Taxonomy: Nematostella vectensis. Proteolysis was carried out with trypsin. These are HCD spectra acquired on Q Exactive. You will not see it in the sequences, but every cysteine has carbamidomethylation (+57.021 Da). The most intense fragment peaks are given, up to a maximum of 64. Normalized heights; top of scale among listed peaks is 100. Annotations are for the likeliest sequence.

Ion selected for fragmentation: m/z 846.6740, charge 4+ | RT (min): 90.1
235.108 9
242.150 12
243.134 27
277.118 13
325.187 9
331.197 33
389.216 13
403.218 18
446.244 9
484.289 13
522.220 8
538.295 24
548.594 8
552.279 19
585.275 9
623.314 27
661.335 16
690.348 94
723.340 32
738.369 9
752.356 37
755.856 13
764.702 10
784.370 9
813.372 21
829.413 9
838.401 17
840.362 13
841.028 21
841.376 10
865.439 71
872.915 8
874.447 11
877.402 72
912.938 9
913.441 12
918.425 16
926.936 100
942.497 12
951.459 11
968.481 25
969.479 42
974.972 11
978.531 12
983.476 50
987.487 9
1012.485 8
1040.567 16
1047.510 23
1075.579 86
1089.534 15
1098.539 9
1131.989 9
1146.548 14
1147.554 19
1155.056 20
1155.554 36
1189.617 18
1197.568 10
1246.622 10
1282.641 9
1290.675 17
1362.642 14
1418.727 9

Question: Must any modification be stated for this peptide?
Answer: No modification to report.

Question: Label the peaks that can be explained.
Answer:
m/z 389.216: y4
m/z 552.279: y5 +Y
m/z 623.314: y6 +A
m/z 752.356: y7 +E
m/z 865.439: y8 +L
m/z 978.531: y9 +I
m/z 1075.579: y10 +P
m/z 538.295: y10^2
m/z 1189.617: y11 +N
m/z 1290.675: y12 +T
m/z 1418.727: y13 +Q
m/z 838.401: b7
m/z 755.856: b14^2
m/z 813.372: b15^2 +D
m/z 877.402: b16^2 +Q
m/z 585.275: b16^3
m/z 926.936: b17^2 +V
m/z 983.476: b18^2 +I
m/z 1047.510: b19^2 +Q
m/z 1155.056: b21^2 +TN
m/z 918.425: b17-NH3^2
m/z 974.972: b18-NH3^2
m/z 1089.534: b20-NH3^2
m/z 1146.548: b21-NH3^2
m/z 235.108: int. AY
m/z 242.150: int. IQ
m/z 243.134: int. LE
m/z 325.187: int. NPI
m/z 1155.554: b21^2+i

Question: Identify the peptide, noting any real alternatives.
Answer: ADEEHKKQTGGSLEDQVIQTNPILEAYGNAK
Reliability: very strong, 99%

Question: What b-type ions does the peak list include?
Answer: b7, b14, b15, b16, b17, b18, b19 and b21.

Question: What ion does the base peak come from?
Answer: For m/z 926.936, the assignment is b17^2: the first 17 residues (ADEEHKKQTGGSLEDQV), charge 2+.